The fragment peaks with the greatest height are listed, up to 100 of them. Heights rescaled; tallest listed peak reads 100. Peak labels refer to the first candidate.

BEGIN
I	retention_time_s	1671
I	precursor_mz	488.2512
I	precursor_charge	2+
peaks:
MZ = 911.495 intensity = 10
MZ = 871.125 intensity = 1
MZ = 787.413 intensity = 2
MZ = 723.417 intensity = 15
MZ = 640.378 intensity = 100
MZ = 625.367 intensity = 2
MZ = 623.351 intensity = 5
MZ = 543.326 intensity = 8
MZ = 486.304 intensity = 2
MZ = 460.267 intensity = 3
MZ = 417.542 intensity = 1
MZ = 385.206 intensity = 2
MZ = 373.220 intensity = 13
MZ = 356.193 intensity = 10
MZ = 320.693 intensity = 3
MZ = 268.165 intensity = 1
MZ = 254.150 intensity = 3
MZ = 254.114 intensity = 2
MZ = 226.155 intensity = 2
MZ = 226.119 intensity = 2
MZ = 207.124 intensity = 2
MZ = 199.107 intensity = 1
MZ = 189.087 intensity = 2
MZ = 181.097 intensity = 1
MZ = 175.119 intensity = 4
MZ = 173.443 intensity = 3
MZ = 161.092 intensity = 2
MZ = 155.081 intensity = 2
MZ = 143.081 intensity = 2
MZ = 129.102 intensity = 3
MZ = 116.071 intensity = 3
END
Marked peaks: 640.378 -> y6 | 723.417 -> y7-CH4SO | 373.220 -> y3 | 356.193 -> y3-NH3 | 543.326 -> y5 | 623.351 -> y6-NH3 | 175.119 -> y1 | 320.693 -> y6(2+) | 787.413 -> y7 | 385.206 -> y7-H2O(2+) | 486.304 -> y4 | 189.087 -> b2 | 161.092 -> a2 | 155.081 -> internal PG | 181.097 -> internal PT-H2O | 199.107 -> internal PT | 268.165 -> internal PGL
Candidate: STM[Oxidation]PGLPTR, 0.99
Formula: C40H70N12O14S
Calculated monoisotopic mass: 974.4855 Da
Matched intensity: 82%
Backbone bonds with an ion: 6 of 8
Precursor neutral mass: 974.488 Da
Residues whose order the peaks leave open: S1-T2, P7-T8

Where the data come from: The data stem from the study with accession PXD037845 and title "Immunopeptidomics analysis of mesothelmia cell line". The sample was prepared from Homo sapiens. Undigested sample; no protease applied. Acquisition instrument: Orbitrap Fusion.